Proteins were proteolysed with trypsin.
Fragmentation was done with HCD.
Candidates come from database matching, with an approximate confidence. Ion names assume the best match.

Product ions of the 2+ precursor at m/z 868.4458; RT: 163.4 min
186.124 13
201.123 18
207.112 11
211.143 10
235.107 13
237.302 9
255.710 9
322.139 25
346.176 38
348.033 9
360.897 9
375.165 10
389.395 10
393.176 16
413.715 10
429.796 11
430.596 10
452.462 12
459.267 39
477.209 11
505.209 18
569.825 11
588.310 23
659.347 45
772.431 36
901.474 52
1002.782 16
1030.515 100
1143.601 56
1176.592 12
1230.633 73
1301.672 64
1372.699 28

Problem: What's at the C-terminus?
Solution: Arginine, written R.

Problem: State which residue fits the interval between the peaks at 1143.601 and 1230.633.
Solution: The gap comes to 87.032. The residue that fits is serine (S), residue mass 87.032.

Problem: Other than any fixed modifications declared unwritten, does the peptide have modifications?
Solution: The answer is no.

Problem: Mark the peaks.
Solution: 1030.515 is y9, 1230.633 is y11, 1301.672 is y12, 1143.601 is y10, 901.474 is y8, 659.347 is y6, 459.267 is y4, 346.176 is b3-H2O, 772.431 is y7, 1372.699 is y13, 322.139 is int. SYA, 588.310 is y5, 201.123 is b2, 393.176 is int. SYAA, 235.107 is int. YA, 207.112 is int. YA-CO

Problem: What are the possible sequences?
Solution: LSYAASIEELAEAVNR
Estimated probability: 99%
Next best: none

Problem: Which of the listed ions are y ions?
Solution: y4, y5, y6, y7, y8, y9, y10, y11, y12 and y13.